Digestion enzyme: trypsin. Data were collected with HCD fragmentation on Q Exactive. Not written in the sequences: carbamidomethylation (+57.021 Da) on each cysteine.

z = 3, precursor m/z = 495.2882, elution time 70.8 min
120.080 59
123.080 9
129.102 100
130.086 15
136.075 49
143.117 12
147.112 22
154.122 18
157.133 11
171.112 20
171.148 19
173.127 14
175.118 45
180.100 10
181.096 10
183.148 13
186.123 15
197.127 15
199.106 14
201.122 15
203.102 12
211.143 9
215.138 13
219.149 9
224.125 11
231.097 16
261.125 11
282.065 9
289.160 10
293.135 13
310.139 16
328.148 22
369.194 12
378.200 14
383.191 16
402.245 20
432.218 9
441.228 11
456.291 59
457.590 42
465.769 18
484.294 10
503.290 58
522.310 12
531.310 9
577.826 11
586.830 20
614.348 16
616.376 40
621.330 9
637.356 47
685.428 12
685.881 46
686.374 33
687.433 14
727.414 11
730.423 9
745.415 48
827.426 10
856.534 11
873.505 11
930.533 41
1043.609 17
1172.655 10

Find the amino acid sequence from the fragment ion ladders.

From precursor m/z 495.2882 and charge 3+, the neutral mass comes to 1482.843 Da.

y series from the C-terminal end, starting value H2O + H+ (19.018):
y1 175.118: +156.100 = R
y2 289.160: +114.042 = N
y3 402.245: +113.085 = L/I
y4 503.290: +101.045 = T
y5 616.376: +113.086 = L/I
y6 745.415: +129.039 = E
y7 873.505: +128.090 = K
y8 930.533: +57.028 = G
y9 1043.609: +113.076 = L/I
y10 1172.655: +129.046 = E
Gap from the last y ion to MH+: 311.20 = a stretch of undetermined residues

The b-ion series, read from the N-terminus, with a start of 1.007 (one proton):
b2 211.143: +210.136 = possibly L/I + P (order not shown)
b4 441.228: +230.085 = possibly E + T (order not shown)

Given the precursor mass, the b ion at 211.143 and the y ion at 1172.655 break bonds that are 101.06 apart: T

These singly charged ions give only part of the sequence: [210.136]TELGKELTLNR. I and L are not distinguished.

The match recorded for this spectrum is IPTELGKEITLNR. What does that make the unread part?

The gap of 210.136 is IP, calculated 210.137.
Peptide mass: 1482.841 Da (calculated).

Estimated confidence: high
Fragment annotation: 503.290 y(4)+, 745.415 y(6)+, 637.356 y(11)++, 685.881 y(12)++, 175.118 y(1)+, 457.590 y(12)+++, 930.533 y(8)+, 616.376 y(5)+, 328.148 internal PTE, 402.245 y(3)+, 586.830 y(10)++, 465.769 y(8)++, 1043.609 y(9)+, 310.139 internal PTE-H2O, 183.148 a(2)+, 522.310 y(9)++, 873.505 y(7)+, 577.826 y(10)-H2O++, 441.228 b(4)+, 1172.655 y(10)+, 289.160 y(2)+, 211.143 b(2)+